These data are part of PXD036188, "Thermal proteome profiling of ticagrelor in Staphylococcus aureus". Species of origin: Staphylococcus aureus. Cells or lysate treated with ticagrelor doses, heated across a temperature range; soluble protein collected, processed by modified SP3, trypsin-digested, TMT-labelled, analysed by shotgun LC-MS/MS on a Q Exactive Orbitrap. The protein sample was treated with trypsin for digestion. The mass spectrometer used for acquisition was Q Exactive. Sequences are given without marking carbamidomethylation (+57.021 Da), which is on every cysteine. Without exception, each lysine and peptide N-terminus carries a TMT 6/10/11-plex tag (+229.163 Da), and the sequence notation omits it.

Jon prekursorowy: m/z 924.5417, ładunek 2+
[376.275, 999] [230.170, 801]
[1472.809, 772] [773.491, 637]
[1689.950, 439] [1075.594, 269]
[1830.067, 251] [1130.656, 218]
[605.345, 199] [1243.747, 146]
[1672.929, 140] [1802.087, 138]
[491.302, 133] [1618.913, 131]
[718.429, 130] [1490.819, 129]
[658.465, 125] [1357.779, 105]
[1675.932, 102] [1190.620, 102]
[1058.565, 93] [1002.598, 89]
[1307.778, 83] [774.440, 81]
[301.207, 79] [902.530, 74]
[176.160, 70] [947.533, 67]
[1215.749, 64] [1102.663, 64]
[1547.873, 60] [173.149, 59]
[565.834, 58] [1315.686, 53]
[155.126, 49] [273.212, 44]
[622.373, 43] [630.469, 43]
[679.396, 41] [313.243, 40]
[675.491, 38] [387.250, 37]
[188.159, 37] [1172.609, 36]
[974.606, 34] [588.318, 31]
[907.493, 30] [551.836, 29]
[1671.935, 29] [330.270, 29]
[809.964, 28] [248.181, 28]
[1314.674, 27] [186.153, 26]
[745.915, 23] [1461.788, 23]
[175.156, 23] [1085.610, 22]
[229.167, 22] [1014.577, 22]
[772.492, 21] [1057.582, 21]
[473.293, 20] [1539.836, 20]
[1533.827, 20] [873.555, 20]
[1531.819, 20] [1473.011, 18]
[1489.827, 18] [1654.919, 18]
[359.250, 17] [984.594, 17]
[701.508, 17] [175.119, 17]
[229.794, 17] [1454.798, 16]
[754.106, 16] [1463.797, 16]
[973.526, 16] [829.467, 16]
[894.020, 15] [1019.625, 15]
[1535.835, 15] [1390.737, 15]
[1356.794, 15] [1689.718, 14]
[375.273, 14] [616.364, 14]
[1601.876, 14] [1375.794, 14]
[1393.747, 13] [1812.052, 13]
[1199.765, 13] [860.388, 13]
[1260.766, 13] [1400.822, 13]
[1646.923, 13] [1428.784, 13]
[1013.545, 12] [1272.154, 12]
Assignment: AKDQTQINDK (99%)
Modifications: only the fixed ones
Theoretical neutral mass: 1847.0721 Da
Precursor mass error: -1.8 ppm
Share of listed intensity explained: 67%
Cleavages seen: 9 of 9
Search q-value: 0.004
Protein match: Translation initiation factor IF-3 (infC, P65139)
Protein positions: 5-14
Order not fixed by the main ion series: none
Peak assignments:
ion	m/z
intact tag	230.170
a1	273.212
b1	301.207
y1-17	359.250
y1	376.275
y2-18	473.293
y2	491.302
b6(2+)	565.834
y3-17	588.318
y3	605.345
b7(2+)	622.373
a2	630.469
b2	658.465
b8(2+)	679.396
y4	718.429
b3	773.491
y9(2+)	774.440
y5-17	829.467
y6	947.533
a5	974.606
b5-18	984.594
b5	1002.598
y7-18	1057.582
y7-17	1058.565
y7	1075.594
a6	1102.663
b6	1130.656
y8-18	1172.609
y8	1190.620
a7	1215.749
b7	1243.747
b8	1357.779
b9-18	1454.798
b9	1472.809
y9	1547.873